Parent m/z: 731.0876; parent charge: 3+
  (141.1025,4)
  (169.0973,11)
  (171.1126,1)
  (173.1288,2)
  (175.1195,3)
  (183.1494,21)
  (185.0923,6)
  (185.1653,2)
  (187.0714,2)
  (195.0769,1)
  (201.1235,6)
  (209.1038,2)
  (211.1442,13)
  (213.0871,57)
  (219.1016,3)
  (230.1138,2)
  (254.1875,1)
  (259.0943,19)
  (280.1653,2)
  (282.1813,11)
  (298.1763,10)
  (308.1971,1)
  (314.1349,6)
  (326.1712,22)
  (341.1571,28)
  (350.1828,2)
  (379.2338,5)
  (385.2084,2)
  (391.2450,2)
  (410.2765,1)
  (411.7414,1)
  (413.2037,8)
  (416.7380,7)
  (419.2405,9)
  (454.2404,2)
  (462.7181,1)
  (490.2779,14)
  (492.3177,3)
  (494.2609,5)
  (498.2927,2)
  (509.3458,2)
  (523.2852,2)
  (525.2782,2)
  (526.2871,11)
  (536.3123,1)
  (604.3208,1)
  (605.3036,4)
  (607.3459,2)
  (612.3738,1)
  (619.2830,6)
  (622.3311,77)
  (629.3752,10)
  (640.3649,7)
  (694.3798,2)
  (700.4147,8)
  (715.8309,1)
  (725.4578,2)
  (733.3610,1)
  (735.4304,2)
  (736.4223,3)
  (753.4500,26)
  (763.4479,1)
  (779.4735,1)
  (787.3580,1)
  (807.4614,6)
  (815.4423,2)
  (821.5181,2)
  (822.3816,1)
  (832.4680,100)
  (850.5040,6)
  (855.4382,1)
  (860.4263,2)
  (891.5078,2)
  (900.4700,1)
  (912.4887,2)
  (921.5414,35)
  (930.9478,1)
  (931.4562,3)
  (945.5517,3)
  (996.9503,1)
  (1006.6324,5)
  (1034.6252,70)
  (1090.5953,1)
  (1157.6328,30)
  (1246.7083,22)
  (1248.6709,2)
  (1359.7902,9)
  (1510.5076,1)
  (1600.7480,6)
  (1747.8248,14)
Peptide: KVPTDVLPALPDIPLPAIHAN
Chance of being right: 99%
Close rivals: -
Calculated monoisotopic mass: 2190.2412 Da; Intensity explained: 82%; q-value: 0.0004; Protein: Elongin-A (Eloa, Q8CB77); Taxon: Mus musculus; Specificity: one end was not made by the enzyme; Residues whose order the peaks leave open: K1-V6, P11-D12, P14-L15, H19-N21
Explained peaks:
  141.1025 int PA-28
  169.0973 int PA
  185.0923 int PD-28
  187.0714 y2-17
  209.1038 int HA
  211.1442 b2-17
  213.0871 int PD
  280.1653 int VPT-18
  282.1813 int LPA
  298.1763 int VPT
  308.1971 b3-17
  314.1349 int PTD
  326.1712 int LPD
  341.1571 y3
  379.2338 int PALP
  413.2037 int VPTD
  416.7380 y8^2
  419.2405 int PAIH
  454.2404 y4
  490.2779 int PAIHA
  492.3177 int PLPAI
  494.2609 int PALPD
  523.2852 b5-18
  525.2782 y5
  526.2871 int PTDVL
  536.3123 int PDIPL
  605.3036 y6-17
  607.3459 int PALPDI
  612.3738 a6
  622.3311 y6
  629.3752 int PLPAIH
  640.3649 b6
  725.4578 a7
  736.4223 b7-17
  753.4500 b7
  815.4423 y8-17
  832.4680 y8
  850.5040 b8
  921.5414 b9
  945.5517 y9
  1006.6324 a10
  1034.6252 b10
  1157.6328 y11
  1246.7083 b12
  1359.7902 b13

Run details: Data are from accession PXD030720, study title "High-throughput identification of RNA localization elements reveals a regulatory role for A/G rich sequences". In terms of species, the sample is from Mus musculus. Conditions of this sample: material: RNA pull-down eluate from differentiated neuronal cell lysate; extract: desthiobiotinylated RNA affinity purification. Protein cleavage by trypsin. What were the spectra measured on? Q Exactive HF. Fragment peaks have been charge-reduced to 1+ wherever their charge could be determined.